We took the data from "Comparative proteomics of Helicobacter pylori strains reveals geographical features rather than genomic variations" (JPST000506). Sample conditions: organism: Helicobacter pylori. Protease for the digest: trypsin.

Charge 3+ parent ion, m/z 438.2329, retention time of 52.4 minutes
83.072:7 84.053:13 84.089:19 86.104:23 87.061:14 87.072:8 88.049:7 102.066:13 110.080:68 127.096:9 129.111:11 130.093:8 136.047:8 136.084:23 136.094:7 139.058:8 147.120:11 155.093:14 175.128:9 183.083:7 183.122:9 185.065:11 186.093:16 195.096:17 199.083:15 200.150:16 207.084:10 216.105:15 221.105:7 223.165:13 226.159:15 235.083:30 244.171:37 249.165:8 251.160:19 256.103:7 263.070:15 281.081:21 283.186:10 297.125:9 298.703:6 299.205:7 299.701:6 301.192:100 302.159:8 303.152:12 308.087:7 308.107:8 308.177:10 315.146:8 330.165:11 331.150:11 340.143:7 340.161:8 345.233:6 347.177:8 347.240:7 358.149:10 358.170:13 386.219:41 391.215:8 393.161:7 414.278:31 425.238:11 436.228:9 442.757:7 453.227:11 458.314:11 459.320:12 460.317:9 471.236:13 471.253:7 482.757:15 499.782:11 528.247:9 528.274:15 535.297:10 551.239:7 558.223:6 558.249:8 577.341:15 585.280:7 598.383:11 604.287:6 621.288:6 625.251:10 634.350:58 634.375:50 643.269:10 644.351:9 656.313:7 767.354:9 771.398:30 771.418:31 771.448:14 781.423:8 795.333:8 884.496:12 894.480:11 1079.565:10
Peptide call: NEANLHGYIGPK, firm
Modified residues: none; Calculated mass: 1311.6571 Da; Explained intensity: 29%; Protein match: Membrane protein insertase YidC (yidC, O25989); Residues: 299-310; Organism: Helicobacter pylori; Measured neutral mass: 1311.677 Da; Order not fixed by the main ion series: N1-E2, P11-K12
Peak identities:
y2 244.17
y3 301.19
y4 414.28
y5 577.34
y6 634.35
y7 771.42
y7++ 386.22
y8 884.50
y8++ 442.76
y9++ 499.78
y10++ 535.30
b6++ 340.16
y2-H2O 226.16
b3-H2O 297.13
b6-H2O++ 331.15
int LHG 308.18
int LHGY 471.24